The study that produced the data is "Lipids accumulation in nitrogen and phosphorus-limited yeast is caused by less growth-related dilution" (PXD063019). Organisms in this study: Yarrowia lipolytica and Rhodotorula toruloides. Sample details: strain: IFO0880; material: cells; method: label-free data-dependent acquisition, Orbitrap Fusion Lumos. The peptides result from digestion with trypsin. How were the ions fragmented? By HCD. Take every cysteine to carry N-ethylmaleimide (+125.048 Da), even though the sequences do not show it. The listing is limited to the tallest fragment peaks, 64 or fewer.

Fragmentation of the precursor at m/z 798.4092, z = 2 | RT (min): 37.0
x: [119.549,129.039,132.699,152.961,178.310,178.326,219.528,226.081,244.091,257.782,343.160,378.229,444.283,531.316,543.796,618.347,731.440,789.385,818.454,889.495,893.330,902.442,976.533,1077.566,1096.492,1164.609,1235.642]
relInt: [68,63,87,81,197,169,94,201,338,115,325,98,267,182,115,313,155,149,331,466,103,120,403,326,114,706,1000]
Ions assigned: 244.09 -> b3-H2O, 343.16 -> b4-H2O, 444.28 -> y4, 531.32 -> y5, 618.35 -> y6, 731.44 -> y7, 818.45 -> y8, 889.50 -> y9, 976.53 -> y10, 1077.57 -> y11, 1164.61 -> y12, 1235.64 -> y13
Best hit: SSSVASTSASISSPTVK (confident, 99%)
Molecular formula: C65H114N18O28 | Calculated monoisotopic mass: 1594.8050 Da | Precursor mass error: -0.7 ppm | Cleavages seen: 10 of 16 | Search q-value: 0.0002 | Neutral mass: 1594.804 Da | Order not fixed by the main ion series: S1-V4, P14-K17